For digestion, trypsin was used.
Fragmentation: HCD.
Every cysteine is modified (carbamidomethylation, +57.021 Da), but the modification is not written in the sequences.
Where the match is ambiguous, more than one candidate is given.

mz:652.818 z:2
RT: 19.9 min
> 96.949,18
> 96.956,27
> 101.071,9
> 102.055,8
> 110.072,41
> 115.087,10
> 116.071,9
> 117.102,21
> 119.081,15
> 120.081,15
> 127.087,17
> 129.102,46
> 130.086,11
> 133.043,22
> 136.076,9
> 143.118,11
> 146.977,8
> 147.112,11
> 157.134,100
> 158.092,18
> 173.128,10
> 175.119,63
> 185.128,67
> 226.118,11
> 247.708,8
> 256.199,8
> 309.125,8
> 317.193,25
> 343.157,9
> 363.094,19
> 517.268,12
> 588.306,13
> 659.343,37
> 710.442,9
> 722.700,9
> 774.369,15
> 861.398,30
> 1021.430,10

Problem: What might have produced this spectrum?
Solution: AIVCSDAAAEAAR, probability 0.99

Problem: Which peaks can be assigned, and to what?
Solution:
Imm-E	102.055
Imm-C(cam)	133.043
a(2)	157.134
y(1)-NH3	158.092
y(1)	175.119
b(2)	185.128
a(3)	256.199
y(3)	317.193
AAAE internal	343.157
CSD internal	363.094
y(5)	517.268
y(6)	588.306
y(7)	659.343
y(8)	774.369
y(9)	861.398
y(10)	1021.430

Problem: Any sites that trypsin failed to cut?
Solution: Zero.

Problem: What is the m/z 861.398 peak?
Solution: m/z 861.398 corresponds to y(9), i.e. the last 9 residues (SDAAAEAAR), charge 1+.

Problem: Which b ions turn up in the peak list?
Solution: b2.

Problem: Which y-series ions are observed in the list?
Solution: y1, y3, y5, y6, y7, y8, y9 and y10.